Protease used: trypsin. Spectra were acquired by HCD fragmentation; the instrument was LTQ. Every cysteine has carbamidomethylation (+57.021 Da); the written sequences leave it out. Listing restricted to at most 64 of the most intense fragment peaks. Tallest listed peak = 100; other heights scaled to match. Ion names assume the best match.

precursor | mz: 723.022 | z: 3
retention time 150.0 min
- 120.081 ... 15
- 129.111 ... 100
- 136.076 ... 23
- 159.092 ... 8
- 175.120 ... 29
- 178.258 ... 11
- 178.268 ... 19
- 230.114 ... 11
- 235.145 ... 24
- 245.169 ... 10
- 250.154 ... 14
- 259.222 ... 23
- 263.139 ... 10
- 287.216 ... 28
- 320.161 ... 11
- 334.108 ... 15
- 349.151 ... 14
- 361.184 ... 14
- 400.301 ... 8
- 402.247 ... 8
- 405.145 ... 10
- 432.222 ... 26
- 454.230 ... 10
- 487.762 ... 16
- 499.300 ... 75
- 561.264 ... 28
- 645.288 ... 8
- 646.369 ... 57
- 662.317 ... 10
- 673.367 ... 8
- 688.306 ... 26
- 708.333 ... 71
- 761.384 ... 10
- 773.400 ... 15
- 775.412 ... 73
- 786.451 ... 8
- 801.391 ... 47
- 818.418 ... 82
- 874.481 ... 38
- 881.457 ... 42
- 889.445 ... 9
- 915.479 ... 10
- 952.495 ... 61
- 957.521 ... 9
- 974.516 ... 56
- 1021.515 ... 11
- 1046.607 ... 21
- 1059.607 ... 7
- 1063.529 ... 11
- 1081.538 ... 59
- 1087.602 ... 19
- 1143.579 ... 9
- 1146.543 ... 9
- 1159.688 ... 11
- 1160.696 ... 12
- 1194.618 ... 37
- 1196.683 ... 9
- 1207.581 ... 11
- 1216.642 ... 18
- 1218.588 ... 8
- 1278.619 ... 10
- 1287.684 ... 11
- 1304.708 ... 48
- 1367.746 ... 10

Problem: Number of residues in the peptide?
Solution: Peptide length = 20 residues.

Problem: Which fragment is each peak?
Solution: y1 +R = 175.120, y4 +GGI = 402.247, y5 +P = 499.300, y5^2+ = 250.154, y6 +F = 646.369, y7 +E = 775.412, y8 +V = 874.481, y9 +M[Oxidation] = 1021.515, y11 +GE = 1207.581, y12 +A = 1278.619, b2 +VY = 263.139, b3 +G = 320.161, b6 +LDN = 662.317, b7 +V = 761.384, b8 +Q = 889.445, b11 +AGE = 1146.543, y9-64 = 957.521, y11-64 = 1143.579, y15-18^2+ = 801.391, b6-17 = 645.288, a2 = 235.145, int GEM[Oxidation] = 334.108, int AGEM[Oxidation] = 405.145, immonium F = 120.081, immonium Y = 136.076

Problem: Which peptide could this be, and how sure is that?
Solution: VYGLDNVQAGEM[Oxidation]VEFPGGIR
Chance of being right: 99%

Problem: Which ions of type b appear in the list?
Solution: b2, b3, b6, b7, b8 and b11.

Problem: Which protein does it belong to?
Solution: ATP synthase subunit alpha (atpA, Q2K3G8), residues 41 to 60.

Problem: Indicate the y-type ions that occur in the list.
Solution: y1, y4, y5, y6, y7, y8, y9, y11 and y12.